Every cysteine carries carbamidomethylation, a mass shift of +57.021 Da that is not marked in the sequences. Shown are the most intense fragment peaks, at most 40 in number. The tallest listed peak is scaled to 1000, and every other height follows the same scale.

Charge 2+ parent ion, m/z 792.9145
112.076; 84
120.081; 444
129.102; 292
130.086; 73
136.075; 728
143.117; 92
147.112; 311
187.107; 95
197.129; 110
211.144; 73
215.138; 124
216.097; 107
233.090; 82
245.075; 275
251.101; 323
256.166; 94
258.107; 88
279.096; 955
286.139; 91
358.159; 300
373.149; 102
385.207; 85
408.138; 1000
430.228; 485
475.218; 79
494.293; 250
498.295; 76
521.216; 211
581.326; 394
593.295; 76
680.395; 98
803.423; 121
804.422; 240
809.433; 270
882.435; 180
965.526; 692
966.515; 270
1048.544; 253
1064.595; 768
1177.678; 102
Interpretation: YDEIVK[+27.9949]EVSSFIK
ID confidence: very likely, 90%
Calculated monoisotopic mass: 1583.8083 Da | Error: +3.9 ppm | Cleavages seen: 9 of 12 | Precursor neutral mass: 1583.814 Da
Peak labels: immonium F 120.081; y1-H2O 129.102; y1-NH3 130.086; immonium Y 136.075; y1 147.112; internal VS 187.107; internal DE 245.075; a2 251.101; internal VK[+27.9949] 256.166; b2 279.096; internal K[+27.9949]E 286.139; internal DEI 358.159; internal VK[+27.9949]E 385.207; b3 408.138; y4 494.293; y5 581.326; y6 680.395; y7 809.433; y8 965.526; y9 1064.595; y10 1177.678

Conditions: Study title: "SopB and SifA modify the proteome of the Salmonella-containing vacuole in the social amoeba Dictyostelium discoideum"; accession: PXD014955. Organisms in this study: Dictyostelium discoideum and Salmonella enterica subsp. enterica serovar Typhimurium str. 14028S. The proteins had been digested by trypsin. The peptide ions were fragmented by HCD; the mass spectrometer was Q Exactive.